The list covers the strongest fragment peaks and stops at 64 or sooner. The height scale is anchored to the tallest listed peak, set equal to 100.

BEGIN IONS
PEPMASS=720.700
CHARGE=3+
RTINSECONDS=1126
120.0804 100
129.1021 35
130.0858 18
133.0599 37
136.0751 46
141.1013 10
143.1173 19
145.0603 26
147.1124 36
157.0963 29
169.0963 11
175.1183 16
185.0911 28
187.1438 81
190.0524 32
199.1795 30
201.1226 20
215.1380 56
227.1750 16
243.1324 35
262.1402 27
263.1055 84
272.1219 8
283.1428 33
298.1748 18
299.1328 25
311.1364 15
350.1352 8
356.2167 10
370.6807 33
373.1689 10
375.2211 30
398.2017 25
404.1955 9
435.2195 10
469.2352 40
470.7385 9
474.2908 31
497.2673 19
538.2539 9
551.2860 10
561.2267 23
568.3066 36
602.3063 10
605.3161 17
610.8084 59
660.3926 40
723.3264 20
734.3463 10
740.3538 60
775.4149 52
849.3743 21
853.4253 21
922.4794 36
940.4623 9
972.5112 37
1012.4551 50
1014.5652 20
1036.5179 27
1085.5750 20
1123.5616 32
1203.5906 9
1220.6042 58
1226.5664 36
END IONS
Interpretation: APSNVVD[Carbamidomethyl]LSPSNFDSVVLDK (90%)
Calculated mass: 2159.0746 Da
Bonds covered: 15 of 19
Interpreted peaks: 120.0804 -> immonium F, 129.1021 -> y1-18, 130.0858 -> y1-17, 141.1013 -> a2, 147.1124 -> y1, 157.0963 -> int(PS-28), 169.0963 -> b2, 185.0911 -> int(PS), 201.1226 -> int(LS), 262.1402 -> y2, 272.1219 -> int(VD[Carbamidomethyl]), 298.1748 -> int(LSP), 299.1328 -> int(PSN), 350.1352 -> int(FDS), 373.1689 -> int(D[Carbamidomethyl]LS), 375.2211 -> y3, 398.2017 -> int(PSNV), 469.2352 -> b5, 474.2908 -> y4, 497.2673 -> int(PSNVV), 551.2860 -> b6-17, 561.2267 -> int(PSNFD), 568.3066 -> b6, 602.3063 -> y11-17(2+), 610.8084 -> y11(2+), 660.3926 -> y6, 723.3264 -> b7-17, 740.3538 -> b7, 775.4149 -> y7, 853.4253 -> b8, 922.4794 -> y8, 940.4623 -> b9, 1036.5179 -> y9, 1123.5616 -> y10, 1203.5906 -> y11-17, 1220.6042 -> y11

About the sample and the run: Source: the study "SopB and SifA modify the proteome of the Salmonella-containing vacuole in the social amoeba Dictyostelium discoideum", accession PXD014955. Species in the dataset: Dictyostelium discoideum and Salmonella enterica subsp. enterica serovar Typhimurium str. 14028S. The study asks how the Salmonella Typhimurium effectors SopB and SifA remodel the Salmonella-containing vacuole in the amoeba Dictyostelium discoideum. Fractions enriched in the vacuoles were isolated from amoebae infected with wild-type, sopB or sifA bacteria and analysed by gel-fractionated shotgun proteomics. Sample conditions: fraction: gel slice 7. Cleaved with trypsin. Instrument and fragmentation method: Q Exactive, HCD.